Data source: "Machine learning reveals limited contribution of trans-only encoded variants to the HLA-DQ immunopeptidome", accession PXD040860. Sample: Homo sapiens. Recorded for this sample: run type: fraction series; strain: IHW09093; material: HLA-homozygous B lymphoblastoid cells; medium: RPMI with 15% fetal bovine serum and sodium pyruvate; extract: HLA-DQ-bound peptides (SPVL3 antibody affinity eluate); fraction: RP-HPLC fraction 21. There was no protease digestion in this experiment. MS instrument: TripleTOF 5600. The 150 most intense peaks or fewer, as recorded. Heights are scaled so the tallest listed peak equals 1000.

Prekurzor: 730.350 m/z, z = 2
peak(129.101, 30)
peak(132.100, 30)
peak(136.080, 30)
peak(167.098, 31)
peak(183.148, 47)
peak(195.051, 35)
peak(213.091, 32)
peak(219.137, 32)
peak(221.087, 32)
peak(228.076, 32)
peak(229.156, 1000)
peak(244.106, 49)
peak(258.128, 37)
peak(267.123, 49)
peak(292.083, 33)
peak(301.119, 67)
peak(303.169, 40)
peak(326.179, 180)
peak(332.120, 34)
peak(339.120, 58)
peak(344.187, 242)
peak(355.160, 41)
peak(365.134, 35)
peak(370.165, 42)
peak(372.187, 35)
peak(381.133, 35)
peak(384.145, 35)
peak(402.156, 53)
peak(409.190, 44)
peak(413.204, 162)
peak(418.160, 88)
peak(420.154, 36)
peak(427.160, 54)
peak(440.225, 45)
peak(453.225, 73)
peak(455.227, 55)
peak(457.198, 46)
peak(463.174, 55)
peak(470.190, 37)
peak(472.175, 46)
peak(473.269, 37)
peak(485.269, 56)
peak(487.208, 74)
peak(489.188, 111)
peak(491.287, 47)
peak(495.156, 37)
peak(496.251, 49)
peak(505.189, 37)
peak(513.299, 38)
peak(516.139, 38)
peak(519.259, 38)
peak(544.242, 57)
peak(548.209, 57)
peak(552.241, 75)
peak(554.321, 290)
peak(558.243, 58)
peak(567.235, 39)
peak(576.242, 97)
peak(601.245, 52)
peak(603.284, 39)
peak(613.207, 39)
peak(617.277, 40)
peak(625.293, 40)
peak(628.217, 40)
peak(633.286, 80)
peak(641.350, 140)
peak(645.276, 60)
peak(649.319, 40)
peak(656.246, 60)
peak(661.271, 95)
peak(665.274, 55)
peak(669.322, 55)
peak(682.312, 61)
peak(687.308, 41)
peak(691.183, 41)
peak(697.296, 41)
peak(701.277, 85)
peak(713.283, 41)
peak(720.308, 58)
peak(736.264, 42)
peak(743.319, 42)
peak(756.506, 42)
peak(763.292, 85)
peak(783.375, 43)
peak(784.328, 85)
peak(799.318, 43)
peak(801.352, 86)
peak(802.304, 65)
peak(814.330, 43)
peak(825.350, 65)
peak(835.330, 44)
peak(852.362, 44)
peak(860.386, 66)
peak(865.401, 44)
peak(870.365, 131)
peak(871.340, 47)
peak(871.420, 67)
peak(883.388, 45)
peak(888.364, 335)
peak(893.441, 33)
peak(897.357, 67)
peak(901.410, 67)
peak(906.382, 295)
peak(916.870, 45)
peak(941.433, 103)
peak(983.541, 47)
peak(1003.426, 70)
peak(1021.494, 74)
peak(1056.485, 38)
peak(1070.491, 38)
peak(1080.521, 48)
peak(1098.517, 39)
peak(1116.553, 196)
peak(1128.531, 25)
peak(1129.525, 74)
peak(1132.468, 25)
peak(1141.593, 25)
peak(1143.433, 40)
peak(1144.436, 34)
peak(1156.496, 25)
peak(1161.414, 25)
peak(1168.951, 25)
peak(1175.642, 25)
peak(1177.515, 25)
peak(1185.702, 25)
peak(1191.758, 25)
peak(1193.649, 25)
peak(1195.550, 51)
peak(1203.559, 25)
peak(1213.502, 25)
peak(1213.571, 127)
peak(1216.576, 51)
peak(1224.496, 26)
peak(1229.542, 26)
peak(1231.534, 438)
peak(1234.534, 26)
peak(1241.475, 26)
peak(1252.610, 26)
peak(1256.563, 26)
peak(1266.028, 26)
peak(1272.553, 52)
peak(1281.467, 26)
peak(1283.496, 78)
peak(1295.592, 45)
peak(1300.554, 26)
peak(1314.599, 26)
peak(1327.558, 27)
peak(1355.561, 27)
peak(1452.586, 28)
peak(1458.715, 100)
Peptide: SSGVSTNDASPLDPI - confident, 99%
Molecular formula: C60H98N16O26 | Explained intensity: 42% | Cleavages seen: 9 of 14 | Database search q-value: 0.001 | Protein match: Kinase D-interacting substrate of 220 kDa (KIDINS220, Q9ULH0) | Taxon: Homo sapiens | Order taken from the database: S1-V4, S5-T6, D8-A9
Peaks accounted for: 229.156 y2 | 1231.534 b13 | 888.364 b10-H2O | 906.382 b10 | 554.321 y5 | 344.187 y3 | 1116.553 b12 | 326.179 y3-H2O | 413.204 internal-SPLD | 641.350 y6 | 1213.571 b13-H2O | 941.433 y9 | 418.160 internal-STND | 801.352 b9-H2O | 633.286 b7 | 1129.525 y11 | 1003.426 b11 | 301.119 internal-NDA | 802.304 b9-NH3 | 1098.517 b12-H2O | 519.259 b6 | 213.091 internal-DP | 132.100 y1 | 1203.559 a13